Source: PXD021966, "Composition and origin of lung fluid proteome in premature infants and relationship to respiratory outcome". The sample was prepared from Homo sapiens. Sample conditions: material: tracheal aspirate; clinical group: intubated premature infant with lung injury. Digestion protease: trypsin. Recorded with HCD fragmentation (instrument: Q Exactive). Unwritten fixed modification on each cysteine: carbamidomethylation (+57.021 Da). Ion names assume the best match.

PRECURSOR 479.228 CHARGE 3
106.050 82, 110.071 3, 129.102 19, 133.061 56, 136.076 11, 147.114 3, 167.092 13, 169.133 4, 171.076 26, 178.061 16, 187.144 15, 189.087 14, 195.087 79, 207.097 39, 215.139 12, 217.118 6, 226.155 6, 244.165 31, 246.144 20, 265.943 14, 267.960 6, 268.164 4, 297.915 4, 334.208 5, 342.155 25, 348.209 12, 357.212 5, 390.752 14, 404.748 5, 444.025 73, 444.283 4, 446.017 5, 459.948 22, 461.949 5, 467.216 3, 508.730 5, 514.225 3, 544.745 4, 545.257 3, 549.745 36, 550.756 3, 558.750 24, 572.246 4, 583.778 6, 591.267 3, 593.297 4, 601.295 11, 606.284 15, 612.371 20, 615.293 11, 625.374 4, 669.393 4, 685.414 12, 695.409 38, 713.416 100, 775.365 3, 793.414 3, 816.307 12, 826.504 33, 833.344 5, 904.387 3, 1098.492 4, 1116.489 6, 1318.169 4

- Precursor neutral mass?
  The m/z less the proton mass (1.00728), all multiplied by 3, is 1434.662 Da.

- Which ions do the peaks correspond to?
  106.050 y1 | 195.087 b2 | 207.097 y2 | 549.745 b10-H2O^2 | 342.155 b3 | 558.750 b10^2 | 606.284 b11-H2O^2 | 189.087 y2-H2O | 167.092 a2 | 816.307 b7 | 615.293 b11^2 | 1116.489 b10 | 1098.492 b10-H2O | 572.246 b5 | 110.071 imm. H

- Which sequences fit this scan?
  GHFTEEDKATITS (99%)

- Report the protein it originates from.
  Hemoglobin subunit gamma-2 (HBG2, P69892), residues 2 to 14 (shared; other genes: 1).

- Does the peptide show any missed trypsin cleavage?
  Missed cleavages: 1; C-terminal to K8.

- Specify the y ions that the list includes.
  y1 and y2.